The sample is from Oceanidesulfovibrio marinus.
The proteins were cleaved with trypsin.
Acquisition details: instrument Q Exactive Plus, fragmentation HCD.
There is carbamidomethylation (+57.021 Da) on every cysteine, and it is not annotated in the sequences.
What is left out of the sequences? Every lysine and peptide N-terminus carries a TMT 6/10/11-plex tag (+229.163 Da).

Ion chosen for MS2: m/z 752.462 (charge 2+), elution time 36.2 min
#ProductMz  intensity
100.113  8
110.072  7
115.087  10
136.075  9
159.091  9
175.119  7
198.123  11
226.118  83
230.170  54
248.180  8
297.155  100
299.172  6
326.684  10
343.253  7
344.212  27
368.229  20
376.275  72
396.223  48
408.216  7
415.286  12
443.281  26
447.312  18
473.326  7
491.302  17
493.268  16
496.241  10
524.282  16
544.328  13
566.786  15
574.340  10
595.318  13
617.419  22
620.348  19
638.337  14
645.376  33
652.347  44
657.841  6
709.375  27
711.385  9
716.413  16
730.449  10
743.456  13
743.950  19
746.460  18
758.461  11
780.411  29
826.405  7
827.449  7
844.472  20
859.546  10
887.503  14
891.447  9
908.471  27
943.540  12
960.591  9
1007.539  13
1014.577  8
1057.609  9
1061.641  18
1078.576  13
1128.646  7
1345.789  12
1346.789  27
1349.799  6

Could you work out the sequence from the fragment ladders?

A precursor at m/z 752.462 with charge 2+ means a neutral mass of 1502.909 Da.

y ladder from the C-terminus, baseline water + proton = 19.018:
y1 376.275: +357.257 = K(+229.16)
y2 447.312: +71.037 = A
y4 617.419: +170.107 = a gap that fits A + V, or G + L/I (order open)
y5 746.460: +129.041 = E
y6 859.546: +113.086 = L/I
y7 960.591: +101.045 = T
y8 1061.641: +101.050 = T
From: last y ion; to: whole peptide (MH+); difference: 442.28 = a gap that fits G + R, or N + V, after taking off the terminal +229.16 (order open)

b series, read from the N-terminus, starting from a proton (1.007):
b1 344.212: +343.205 = N with the terminal +229.16
b2 443.281: +99.069 = V
b3 544.328: +101.047 = T
b4 645.376: +101.048 = T
b5 758.461: +113.085 = L/I
b6 887.503: +129.042 = E
b8 1057.609: +170.106 = a gap that fits A + V, or G + L/I (order open)
b9 1128.646: +71.037 = A
The whole peptide (MH+ - H2O) lies 357.26 above the last b ion, matching K(+229.16)

Result: NVTTLE<gap 170.106>AK, incomplete where a mass is shown. L is written for L/I.

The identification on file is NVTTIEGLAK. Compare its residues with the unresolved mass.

GL weighs 170.106, for the gap of 170.106.
Total: 1502.907 Da calculated, 1502.909 Da from the precursor.

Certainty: 99%
Matched peaks:
376.28 → y1
447.31 → y2
617.42 → y4
746.46 → y5
859.55 → y6
960.59 → y7
1061.64 → y8
344.21 → b1
443.28 → b2
544.33 → b3
645.38 → b4
758.46 → b5
887.50 → b6
1057.61 → b8
1128.65 → b9
415.29 → a2
743.46 → prec-H2O++
743.95 → prec-NH3++
230.17 → cleaved tag